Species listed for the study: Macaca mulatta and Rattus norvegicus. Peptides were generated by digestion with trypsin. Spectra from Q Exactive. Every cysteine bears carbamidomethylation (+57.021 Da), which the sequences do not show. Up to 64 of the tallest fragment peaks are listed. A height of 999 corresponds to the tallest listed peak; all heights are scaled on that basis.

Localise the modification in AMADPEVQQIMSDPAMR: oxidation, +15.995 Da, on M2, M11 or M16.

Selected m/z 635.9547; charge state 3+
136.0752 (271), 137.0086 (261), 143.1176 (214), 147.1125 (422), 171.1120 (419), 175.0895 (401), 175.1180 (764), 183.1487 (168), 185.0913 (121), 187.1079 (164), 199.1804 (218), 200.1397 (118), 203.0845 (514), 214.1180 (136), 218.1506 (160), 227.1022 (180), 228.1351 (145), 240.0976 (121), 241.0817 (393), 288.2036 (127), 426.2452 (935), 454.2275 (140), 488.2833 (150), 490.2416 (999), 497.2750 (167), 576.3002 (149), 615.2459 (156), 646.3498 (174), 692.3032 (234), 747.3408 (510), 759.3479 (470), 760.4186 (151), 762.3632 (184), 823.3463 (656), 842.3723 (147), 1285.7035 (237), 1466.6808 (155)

AMADPEVQQIMSDPAM(ox)R, with M16 as the site. M16, not M11, is consistent with y4 at 490.2416 and y6 at 692.3032. Judged by b2 at 203.0845, y4 at 490.2416 and y7 at 823.3463, the fit is to M16 and not to M2.

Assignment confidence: firm
Assigned peaks: {"175.1180": "y1 +R", "490.2416": "y4 +PAM(ox)", "692.3032": "y6 +SD", "823.3463": "y7 +M", "759.3479": "y13++", "203.0845": "b2 +AM", "615.2459": "b6", "842.3723": "b8 +VQ", "426.2452": "y4-CH4SO", "175.0895": "a2", "454.2275": "PEVQ internal"}